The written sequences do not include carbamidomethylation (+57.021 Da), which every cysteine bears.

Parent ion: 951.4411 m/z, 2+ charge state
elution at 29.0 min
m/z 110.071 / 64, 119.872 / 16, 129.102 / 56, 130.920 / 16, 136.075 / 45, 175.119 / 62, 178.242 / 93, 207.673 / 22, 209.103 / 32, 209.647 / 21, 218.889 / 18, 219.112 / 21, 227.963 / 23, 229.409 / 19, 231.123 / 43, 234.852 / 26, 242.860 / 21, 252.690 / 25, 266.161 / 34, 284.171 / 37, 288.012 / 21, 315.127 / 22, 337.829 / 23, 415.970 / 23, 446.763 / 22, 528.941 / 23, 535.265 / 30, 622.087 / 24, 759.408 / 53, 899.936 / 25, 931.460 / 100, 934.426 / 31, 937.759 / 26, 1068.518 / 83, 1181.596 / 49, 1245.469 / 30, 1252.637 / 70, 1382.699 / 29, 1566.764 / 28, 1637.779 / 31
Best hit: DGYNAEALHGDLSQQQR
Estimated confidence: 0.90
PTMs: none; Chemical formula: C78H120N26O30; Monoisotopic mass: 1900.8664 Da; Precursor mass error: +0.7 ppm; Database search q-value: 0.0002; Order not shown by the fragments: D1-Y3, N4-E6, G10-D11, L12-Q16
Fragment ions: 175.119 = y1, 759.408 = y6, 931.460 = y8, 1068.518 = y9, 1181.596 = y10, 1252.637 = y11, 1566.764 = y14, 315.127 = internal NAE, 110.071 = Imm-H, 136.075 = Imm-Y

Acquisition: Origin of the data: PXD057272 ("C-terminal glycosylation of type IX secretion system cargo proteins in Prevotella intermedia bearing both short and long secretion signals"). Sample origin: Prevotella intermedia ATCC 25611 = DSM 20706. Sample details: strain: ATCC 25611; medium: brain-heart infusion and tryptic soy broth with hemin, vitamin K and cysteine; time: 24 h growth. The digest was prepared with trypsin. The mass spectrometer used for acquisition was Orbitrap Fusion Lumos.